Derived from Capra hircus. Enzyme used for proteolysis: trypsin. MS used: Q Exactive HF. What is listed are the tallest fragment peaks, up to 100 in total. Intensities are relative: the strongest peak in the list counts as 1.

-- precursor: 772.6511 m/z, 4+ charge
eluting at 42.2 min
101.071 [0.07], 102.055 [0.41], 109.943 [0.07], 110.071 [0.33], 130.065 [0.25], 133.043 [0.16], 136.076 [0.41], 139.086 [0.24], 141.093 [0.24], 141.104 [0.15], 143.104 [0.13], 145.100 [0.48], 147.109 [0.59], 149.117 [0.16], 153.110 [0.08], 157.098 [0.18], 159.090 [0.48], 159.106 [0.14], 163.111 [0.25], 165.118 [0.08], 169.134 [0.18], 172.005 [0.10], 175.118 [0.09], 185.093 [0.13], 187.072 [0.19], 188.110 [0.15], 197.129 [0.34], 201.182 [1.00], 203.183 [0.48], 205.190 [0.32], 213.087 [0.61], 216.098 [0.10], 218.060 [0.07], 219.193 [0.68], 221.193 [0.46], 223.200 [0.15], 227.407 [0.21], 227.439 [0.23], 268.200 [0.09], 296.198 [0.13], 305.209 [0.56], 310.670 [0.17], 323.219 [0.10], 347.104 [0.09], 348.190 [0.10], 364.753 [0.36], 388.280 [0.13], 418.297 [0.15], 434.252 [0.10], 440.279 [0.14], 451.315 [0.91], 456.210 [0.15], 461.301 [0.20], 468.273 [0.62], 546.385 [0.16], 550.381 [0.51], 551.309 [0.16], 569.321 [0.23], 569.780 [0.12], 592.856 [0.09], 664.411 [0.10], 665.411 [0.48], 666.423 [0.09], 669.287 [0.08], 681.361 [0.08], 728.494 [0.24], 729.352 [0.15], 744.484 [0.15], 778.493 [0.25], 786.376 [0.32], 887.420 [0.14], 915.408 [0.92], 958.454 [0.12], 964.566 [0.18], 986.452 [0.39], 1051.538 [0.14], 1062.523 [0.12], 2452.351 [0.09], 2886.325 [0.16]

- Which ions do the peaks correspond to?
  y1 (451.315), y2 (550.381), y3 (665.411), y4 (778.493), y5 (964.566), b1 (468.273), b2 (569.321), b3 (729.352), b4 (786.376), b5 (915.408), b6 (986.452), b2-H2O (551.309), a1 (440.279), a5 (887.420), a6 (958.454), Imm-Q (101.071), Imm-E (102.055), Imm-C(cam) (133.043), Imm-Y (136.076), Imm-W (159.090), cleaved tag (305.209)

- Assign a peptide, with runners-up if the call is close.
  #1 [iTRAQ8plex]-YTC[Carbamidomethyl]GEAPDYDK[iTRAQ8plex]SQWLDVK[iTRAQ8plex] (confidence 99%)

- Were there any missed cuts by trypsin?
  The enzyme failed to cut after K11, giving a count of 1.

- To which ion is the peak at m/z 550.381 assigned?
  At m/z 550.381: y2, corresponding to the last 2 residues (VK), charge 1+.

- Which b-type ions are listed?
  b1, b2, b3, b4, b5 and b6.

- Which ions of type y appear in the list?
  y1, y2, y3, y4 and y5.